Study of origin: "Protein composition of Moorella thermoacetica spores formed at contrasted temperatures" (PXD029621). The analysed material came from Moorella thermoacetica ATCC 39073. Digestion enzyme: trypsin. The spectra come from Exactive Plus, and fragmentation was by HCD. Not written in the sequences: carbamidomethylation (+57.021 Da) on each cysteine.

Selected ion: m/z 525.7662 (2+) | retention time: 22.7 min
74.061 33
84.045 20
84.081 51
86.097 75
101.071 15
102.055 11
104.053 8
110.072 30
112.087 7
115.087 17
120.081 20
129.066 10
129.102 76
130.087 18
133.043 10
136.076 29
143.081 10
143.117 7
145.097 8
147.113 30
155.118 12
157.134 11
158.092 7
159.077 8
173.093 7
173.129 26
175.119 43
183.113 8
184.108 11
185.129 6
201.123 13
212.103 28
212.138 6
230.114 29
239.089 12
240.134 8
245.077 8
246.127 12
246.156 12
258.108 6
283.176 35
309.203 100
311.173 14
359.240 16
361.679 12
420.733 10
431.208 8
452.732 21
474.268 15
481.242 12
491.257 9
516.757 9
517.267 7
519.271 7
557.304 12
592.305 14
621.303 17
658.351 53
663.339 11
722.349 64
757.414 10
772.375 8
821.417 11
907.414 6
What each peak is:
ion	m/z
y1	175.119
y2	246.156
y3	359.240
y4	474.268
y5	621.303
y6	722.349
y6++	361.679
y7	821.417
b2	129.066
b3	230.114
y1-NH3	158.092
y5-CH4SO	557.304
y6-CH4SO	658.351
y8-H2O++	452.732
y9-H2O++	481.242
b3-H2O	212.103
b4-H2O	311.173
a2	101.071
precursor-H2O++	516.757
imm T	74.061
imm L/I	86.097
imm M	104.053
imm R-NH3	112.087
Call: AGTVTM(ox)DIAR (99%)
PTMs: oxidation on M6; Molecular formula: C42H75N13O16S; Intensity explained: 42%; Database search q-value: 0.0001; Observed mass: 1049.518 Da